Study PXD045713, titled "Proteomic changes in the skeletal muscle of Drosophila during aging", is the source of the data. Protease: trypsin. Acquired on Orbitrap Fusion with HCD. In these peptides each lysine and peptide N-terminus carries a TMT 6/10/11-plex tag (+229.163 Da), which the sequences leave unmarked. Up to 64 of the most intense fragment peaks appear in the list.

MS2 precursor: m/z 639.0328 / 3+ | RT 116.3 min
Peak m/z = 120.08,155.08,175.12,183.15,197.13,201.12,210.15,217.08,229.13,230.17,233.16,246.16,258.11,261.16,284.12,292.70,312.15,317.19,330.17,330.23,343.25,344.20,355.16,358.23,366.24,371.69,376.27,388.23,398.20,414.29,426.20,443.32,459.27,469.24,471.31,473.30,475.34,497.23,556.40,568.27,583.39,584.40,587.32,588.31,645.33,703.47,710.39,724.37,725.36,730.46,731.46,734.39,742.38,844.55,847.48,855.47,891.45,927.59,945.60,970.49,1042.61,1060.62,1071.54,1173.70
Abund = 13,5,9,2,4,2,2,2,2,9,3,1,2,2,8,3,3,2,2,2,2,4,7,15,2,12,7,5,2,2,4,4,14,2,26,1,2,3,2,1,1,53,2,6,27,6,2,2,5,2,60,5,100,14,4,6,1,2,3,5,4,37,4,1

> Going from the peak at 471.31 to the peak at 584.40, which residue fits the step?
Observed 113.09, residue mass 113.08, matched to leucine or isoleucine (L/I).

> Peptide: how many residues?
Peptide length = 16 residues.

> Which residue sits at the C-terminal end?
R, arginine.

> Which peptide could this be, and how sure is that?
QILFLTDIPGEAAAAR
Estimated probability: 0.99

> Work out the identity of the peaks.
120.08 (imm F); 155.08 (internal PG); 175.12 (y1); 217.08 (internal TD); 229.13 (y2-NH3); 230.17 (cleaved tag); 233.16 (internal LF-CO); 246.16 (y2); 258.11 (internal GEA); 261.16 (internal LF); 284.12 (internal PGE); 312.15 (internal LTD-H2O); 317.19 (y3); 330.17 (internal LTD); 330.23 (a1); 355.16 (internal PGEA); 358.23 (b1); 371.69 (y8(2+)); 388.23 (y4); 426.20 (internal PGEAA); 443.32 (a2); 459.27 (y5); 471.31 (b2); 497.23 (internal PGEAAA); 556.40 (a3); 584.40 (b3); 588.31 (y6); 645.33 (y7); 703.47 (a4); 724.37 (y8-H2O); 725.36 (y8-NH3); 731.46 (b4); 742.38 (y8); 844.55 (b5); 855.47 (y9); 927.59 (b6-H2O); 945.60 (b6); 970.49 (y10); 1042.61 (b7-H2O); 1060.62 (b7); 1071.54 (y11); 1173.70 (b8)

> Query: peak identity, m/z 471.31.
The identity of the m/z 471.31 peak is b2: the first 2 residues (QI), charge 1+.

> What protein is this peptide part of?
Enolase-phosphatase E1 (Enoph, Q9VN95), residues 195 to 210 (not unique: other genes encoding it, 1).

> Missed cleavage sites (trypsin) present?
The peptide contains none.